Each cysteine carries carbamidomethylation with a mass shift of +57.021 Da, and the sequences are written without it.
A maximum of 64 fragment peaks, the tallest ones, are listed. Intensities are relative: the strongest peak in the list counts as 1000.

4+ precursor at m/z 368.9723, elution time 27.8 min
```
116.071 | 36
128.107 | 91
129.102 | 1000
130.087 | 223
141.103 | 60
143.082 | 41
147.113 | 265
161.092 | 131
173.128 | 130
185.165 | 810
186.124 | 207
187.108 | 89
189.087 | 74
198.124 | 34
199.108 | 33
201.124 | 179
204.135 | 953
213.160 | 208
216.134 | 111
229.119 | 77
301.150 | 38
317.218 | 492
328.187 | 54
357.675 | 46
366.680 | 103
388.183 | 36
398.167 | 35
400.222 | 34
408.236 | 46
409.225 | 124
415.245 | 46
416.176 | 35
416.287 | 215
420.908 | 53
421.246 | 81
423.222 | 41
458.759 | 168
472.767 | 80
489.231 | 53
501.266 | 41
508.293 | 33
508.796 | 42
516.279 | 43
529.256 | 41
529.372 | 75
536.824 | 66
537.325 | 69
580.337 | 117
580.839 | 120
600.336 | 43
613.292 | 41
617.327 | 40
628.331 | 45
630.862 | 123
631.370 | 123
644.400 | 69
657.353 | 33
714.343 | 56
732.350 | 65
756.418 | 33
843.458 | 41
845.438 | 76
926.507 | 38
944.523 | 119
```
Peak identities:
147.11,y1 +K
204.14,y2 +G
317.22,y3 +I
416.29,y4 +V
529.37,y5 +I
644.40,y6 +D
536.82,y10 2+
580.34,y11 2+ +S
630.86,y12 2+ +T
420.91,y12 3+
213.16,b2 +LV
415.25,b8 2+
129.10,y1-H2O
130.09,y1-NH3
186.12,y2-H2O
187.11,y2-NH3
926.51,b9-H2O
185.17,a2
161.09,int(TS-CO)
173.13,int(VT-CO)
189.09,int(TS)
198.12,int(SK-H2O)
201.12,int(VT)
216.13,int(SK)
229.12,int(DI)
301.15,int(KGD)
328.19,int(DIV)
388.18,int(SKGD)
416.18,int(GDKD)
421.25,y12 3+ M+1
537.33,y10 2+ M+1
580.84,y11 2+ M+1
Match: LVTSKGDKDIVIGK
Est. probability: 0.99
Competing matches: -
Modifications: none
Intensity explained: 77%
Precursor neutral mass: 1471.860 Da
Residues the ladder does not order: L1-V2, K5-K8

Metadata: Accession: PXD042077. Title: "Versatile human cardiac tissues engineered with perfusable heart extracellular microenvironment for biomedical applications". Origin (species): Sus scrofa domesticus. Sample conditions: material: decellularized heart extracellular matrix hydrogel. Enzymatic digestion was performed using trypsin. Instrument = Q Exactive HF; fragmentation = HCD.